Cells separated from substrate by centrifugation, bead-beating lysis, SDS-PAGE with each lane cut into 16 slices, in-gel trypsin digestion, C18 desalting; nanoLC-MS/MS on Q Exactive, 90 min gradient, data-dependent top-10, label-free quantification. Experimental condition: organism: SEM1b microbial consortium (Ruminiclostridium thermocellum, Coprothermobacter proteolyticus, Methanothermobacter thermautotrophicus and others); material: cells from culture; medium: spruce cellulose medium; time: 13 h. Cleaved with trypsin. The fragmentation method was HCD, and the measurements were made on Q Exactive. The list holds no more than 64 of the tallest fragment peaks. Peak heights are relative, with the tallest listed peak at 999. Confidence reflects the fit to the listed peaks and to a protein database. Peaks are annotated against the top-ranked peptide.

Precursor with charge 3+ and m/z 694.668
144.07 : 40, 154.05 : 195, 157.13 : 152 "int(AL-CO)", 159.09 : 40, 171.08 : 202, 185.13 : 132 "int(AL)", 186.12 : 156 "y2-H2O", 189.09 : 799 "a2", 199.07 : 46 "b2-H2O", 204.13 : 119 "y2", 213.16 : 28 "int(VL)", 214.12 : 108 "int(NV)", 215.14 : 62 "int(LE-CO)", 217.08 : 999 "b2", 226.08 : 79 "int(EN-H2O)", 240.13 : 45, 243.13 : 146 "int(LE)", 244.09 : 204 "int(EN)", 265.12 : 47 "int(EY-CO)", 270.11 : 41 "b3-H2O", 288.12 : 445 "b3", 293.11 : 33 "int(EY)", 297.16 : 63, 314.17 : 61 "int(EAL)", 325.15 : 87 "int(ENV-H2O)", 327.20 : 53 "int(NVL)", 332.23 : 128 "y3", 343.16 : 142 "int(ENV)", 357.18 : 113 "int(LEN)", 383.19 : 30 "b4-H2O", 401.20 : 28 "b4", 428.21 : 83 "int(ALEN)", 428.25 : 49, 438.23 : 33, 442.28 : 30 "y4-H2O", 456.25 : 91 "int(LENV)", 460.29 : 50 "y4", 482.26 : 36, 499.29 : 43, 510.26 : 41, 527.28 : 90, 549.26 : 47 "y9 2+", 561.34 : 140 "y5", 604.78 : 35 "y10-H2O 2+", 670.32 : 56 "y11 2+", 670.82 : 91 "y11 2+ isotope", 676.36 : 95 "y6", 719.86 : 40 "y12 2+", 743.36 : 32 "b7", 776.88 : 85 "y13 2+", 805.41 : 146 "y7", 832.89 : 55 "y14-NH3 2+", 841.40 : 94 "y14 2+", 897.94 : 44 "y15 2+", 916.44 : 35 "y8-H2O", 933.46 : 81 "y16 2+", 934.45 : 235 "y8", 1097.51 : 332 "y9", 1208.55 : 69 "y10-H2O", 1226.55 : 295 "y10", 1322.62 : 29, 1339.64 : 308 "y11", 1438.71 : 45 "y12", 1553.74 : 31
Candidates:
1. SEALENVLEYEEDTQKGK	99%
Mods: none; Calculated monoisotopic mass: 2080.9801 Da; Share of listed intensity explained: 88%; Cleavages seen: 15 of 17; Source protein: Chemotaxis protein CheW (Cthe_0809, A3DDL5); Position in protein: 2-19; Protein's organism: Acetivibrio thermocellus; Observed mass: 2080.982 Da; Order not shown by the fragments: S1-E2, G17-K18